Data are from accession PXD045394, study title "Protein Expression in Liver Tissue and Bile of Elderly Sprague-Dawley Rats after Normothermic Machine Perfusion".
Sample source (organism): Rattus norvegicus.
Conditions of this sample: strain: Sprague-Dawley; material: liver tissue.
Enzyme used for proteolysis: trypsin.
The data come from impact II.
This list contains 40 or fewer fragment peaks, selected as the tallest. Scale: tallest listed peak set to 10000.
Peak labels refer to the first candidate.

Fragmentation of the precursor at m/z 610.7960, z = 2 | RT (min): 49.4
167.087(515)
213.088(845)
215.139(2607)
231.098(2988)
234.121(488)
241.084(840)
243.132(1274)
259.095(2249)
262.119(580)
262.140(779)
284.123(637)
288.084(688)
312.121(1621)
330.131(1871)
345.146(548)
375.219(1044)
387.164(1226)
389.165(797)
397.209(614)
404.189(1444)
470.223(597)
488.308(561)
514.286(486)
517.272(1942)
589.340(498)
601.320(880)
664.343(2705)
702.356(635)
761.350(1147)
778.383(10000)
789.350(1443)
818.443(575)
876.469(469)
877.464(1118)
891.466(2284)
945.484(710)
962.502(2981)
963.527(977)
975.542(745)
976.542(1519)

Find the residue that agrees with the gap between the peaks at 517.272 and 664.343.
Peak-to-peak difference 147.071; matches phenylalanine (F), residue mass 147.068.

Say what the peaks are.
  778.383 y6
  231.098 a2
  962.502 y8
  664.343 y5
  891.466 y7
  259.095 b2
  517.272 y4
  330.131 b3
  312.121 b3-H2O
  404.189 y3
  387.164 y3-NH3
  761.350 y6-NH3
  241.084 b2-H2O
  945.484 y8-NH3
  262.119 int. NF

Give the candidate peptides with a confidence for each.
1. EEAINFINDR: 99%

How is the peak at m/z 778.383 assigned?
Ion y6 is the peak at m/z 778.383: the last 6 residues (NFINDR), charge 1+.